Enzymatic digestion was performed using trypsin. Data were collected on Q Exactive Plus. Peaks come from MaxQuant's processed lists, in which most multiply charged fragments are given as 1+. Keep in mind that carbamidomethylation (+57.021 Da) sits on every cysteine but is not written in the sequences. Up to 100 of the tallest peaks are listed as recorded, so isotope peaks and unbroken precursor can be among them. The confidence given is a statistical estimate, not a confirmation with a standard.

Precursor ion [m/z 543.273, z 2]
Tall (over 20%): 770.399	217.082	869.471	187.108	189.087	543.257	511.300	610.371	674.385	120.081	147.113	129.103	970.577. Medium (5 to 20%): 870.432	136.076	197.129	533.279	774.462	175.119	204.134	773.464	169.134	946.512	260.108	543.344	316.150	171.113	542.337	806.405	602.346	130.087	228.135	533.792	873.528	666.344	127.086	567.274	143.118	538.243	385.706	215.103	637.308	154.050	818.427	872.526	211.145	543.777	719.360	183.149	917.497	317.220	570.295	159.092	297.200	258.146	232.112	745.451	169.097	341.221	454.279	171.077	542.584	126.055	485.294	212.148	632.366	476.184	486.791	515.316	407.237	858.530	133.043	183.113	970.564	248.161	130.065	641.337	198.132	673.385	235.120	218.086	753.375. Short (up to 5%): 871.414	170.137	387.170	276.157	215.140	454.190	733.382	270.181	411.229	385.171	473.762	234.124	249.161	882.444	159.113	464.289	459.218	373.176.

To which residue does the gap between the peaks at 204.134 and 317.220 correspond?
The interval measures 113.086 and matches leucine or isoleucine (L/I), residue mass 113.084.

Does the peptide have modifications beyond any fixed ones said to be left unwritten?
No, none.

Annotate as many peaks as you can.
- y1, 147.113
- y2, 204.134
- y3, 317.220
- y4, 454.279
- y5, 511.300
- y6, 610.371
- y7, 770.399
- y7^2, 385.706
- y8, 869.471
- b2, 217.082
- b3, 316.150
- b4, 476.184
- b7^2, 385.171
- y1-H2O, 129.103
- y1-NH3, 130.087
- y2-NH3, 187.108
- y7-NH3, 753.375
- a2, 189.087
- internal LG-CO, 143.118
- internal LG, 171.113
- internal VC-CO, 232.112
- internal VC, 260.108
- internal CVGH, 454.190
- imm(C(cam)), 133.043
- b2 M+1, 218.086

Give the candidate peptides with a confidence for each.
SEVCVGHLGK (confidence 99%)